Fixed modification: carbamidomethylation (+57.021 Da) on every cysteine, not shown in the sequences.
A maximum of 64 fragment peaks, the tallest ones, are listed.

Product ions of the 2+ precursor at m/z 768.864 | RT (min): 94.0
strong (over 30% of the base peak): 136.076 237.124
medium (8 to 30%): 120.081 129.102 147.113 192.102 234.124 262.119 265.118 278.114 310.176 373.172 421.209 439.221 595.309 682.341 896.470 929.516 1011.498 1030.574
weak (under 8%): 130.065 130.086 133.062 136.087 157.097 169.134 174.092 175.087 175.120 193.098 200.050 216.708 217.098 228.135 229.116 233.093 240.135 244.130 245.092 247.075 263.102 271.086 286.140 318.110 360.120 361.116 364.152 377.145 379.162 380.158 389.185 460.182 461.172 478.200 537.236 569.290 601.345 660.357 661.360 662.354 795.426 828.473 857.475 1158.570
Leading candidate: TYNFDTISGVEYK (prob. 0.99)
Mods: none
Share of listed intensity explained: 71%
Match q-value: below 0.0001
Protein: 2',3'-cyclic-nucleotide 2'-phosphodiesterase/3'-nucleotidase (cpdB, B4F2Y1)
Organism: Proteus mirabilis
Order not fixed by the main ion series: T1-Y2, G9-V10
Fragment assignments:
147.11 y1
310.18 y2
439.22 y3
595.31 y5
682.34 y6
795.43 y7
896.47 y8
1011.50 y9
1158.57 y10
265.12 b2
379.16 b3
129.10 y1-H2O
130.09 y1-NH3
421.21 y3-H2O
237.12 a2
157.10 int(GV)
229.12 int(VE)
234.12 int(NF-CO)
244.13 int(SGV)
262.12 int(NF)
263.10 int(FD)
278.11 int(YN)
286.14 int(GVE)
364.15 int(FDT)
373.17 int(SGVE)
377.15 int(NFD)
120.08 immonium F
136.08 immonium Y
Probable co-eluting peptide: MDNFTTNLNQLAR, 2+, precursor 769.37. Ions: y1 175.12, b2 247.08, b3 361.12, y5 601.35, y7 828.47, y8 929.52

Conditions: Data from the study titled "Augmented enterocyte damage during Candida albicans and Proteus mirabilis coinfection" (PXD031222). The study covers Candida albicans and Proteus mirabilis HI4320. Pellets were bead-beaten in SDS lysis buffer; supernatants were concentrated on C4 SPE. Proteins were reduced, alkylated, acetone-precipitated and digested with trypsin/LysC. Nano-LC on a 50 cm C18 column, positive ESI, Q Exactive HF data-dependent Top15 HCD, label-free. Sample conditions: strain: HI4320; medium: KBM cell culture medium; treatment: none (unconditioned medium); time: 5 h. The digestion used trypsin. Instrument of acquisition: Q Exactive HF.